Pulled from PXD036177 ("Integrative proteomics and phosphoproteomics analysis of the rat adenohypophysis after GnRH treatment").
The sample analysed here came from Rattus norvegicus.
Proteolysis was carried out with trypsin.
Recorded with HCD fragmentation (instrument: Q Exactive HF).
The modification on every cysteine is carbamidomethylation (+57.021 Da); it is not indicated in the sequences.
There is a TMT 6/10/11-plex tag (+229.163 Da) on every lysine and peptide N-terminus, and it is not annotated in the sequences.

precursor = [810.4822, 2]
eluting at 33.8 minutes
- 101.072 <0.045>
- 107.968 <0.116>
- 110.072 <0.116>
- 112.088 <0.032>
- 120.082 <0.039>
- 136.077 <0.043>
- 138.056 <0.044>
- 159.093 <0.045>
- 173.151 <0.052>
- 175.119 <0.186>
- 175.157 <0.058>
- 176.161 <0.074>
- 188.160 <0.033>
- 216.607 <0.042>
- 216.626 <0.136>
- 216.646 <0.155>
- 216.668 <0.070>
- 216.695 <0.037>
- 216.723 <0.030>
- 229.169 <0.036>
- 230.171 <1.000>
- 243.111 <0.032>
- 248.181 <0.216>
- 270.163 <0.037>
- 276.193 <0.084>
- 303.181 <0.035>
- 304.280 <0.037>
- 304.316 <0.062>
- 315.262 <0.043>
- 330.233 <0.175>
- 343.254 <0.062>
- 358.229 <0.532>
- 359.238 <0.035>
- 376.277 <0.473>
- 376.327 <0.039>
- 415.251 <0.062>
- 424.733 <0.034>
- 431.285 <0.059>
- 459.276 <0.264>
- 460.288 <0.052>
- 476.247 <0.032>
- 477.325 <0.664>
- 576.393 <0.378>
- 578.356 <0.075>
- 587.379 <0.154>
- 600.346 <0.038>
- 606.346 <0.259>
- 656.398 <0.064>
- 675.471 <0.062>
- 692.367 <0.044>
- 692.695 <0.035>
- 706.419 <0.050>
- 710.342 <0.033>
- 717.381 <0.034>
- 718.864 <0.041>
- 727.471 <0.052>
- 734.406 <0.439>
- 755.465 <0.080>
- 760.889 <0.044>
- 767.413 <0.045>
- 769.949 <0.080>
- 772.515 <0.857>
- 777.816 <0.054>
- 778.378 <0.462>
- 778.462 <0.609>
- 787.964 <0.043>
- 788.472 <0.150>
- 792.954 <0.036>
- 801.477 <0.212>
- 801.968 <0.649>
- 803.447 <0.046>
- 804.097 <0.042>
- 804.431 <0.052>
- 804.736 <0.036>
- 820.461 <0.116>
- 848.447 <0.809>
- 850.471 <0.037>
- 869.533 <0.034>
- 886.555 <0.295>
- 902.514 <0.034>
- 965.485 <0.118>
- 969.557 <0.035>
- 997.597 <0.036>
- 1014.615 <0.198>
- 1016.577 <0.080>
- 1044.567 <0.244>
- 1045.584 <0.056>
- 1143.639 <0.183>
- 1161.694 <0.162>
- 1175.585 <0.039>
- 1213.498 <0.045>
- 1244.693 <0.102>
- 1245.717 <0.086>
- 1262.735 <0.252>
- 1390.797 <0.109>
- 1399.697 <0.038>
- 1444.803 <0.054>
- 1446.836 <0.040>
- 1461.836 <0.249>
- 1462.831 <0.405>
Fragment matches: {"101.072": "Imm-Q", "120.082": "Imm-F", "230.171": "cleaved tag", "243.111": "int QN", "330.233": "a1", "358.229": "b1", "376.277": "y1", "431.285": "a2", "459.276": "b2", "477.325": "y2", "576.393": "y3", "578.356": "a3", "606.346": "b3", "717.381": "b4-NH3", "734.406": "b4", "772.515": "y5", "801.477": "parent-H2O^2+", "801.968": "parent-NH3^2+", "848.447": "b5", "869.533": "y6-NH3", "886.555": "y6", "997.597": "y7-NH3", "1014.615": "y7", "1016.577": "a7", "1044.567": "b7", "1143.639": "b8", "1161.694": "y8", "1244.693": "b9", "1245.717": "y9-NH3", "1262.735": "y9"}
Top hit: QTFQNPVVTK
Assignment confidence: 0.99
Runners-up: none
Molecular formula: C68[13C]8H124N16[15N]2O20
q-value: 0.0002
Measured neutral mass: 1618.950 Da
Residues whose order the peaks leave open: P6-V7